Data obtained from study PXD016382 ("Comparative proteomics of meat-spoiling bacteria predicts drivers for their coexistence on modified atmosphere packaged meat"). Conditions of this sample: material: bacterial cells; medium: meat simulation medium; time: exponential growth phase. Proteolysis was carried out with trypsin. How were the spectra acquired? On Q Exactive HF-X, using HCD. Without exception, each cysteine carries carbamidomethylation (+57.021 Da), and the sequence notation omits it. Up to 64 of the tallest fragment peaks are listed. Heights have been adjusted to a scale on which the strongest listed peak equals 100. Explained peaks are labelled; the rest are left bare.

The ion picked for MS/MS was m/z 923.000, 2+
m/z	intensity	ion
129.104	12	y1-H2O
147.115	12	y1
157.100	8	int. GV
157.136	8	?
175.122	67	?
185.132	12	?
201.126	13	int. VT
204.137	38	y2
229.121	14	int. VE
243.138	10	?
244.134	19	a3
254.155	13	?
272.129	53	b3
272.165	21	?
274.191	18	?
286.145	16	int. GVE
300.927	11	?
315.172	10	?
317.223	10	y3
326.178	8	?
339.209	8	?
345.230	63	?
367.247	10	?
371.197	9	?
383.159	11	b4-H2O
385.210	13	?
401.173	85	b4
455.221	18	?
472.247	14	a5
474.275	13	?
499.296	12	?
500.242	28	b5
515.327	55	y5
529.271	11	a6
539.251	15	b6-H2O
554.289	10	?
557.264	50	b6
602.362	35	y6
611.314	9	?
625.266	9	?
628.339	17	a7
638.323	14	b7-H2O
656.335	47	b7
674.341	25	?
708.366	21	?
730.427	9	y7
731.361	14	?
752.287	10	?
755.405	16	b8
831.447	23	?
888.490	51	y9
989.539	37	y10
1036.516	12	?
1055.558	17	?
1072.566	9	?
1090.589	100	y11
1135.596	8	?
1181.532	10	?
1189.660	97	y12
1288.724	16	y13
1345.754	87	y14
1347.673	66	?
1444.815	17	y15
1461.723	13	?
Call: DGVEVGVVTTGTQSPTLGK
ID confidence: firm
Runners-up: none
Modifications: none; Molecular formula: C78H133N21O30; Matched intensity: 63%; Bond coverage: 14 of 18; Protein: Aminomethyltransferase (gcvT, A0A2X0S375); Protein positions: 305-323; Neutral mass: 1843.985 Da
Apparently also in the isolation window: ALSLNPDVDTASRPFDK (2+, m/z 923.49): 185.132: b2, 272.165: b3, 499.296: b5, 1036.516: y9, 1135.596: y10, 1347.673: y12, 1461.723: y13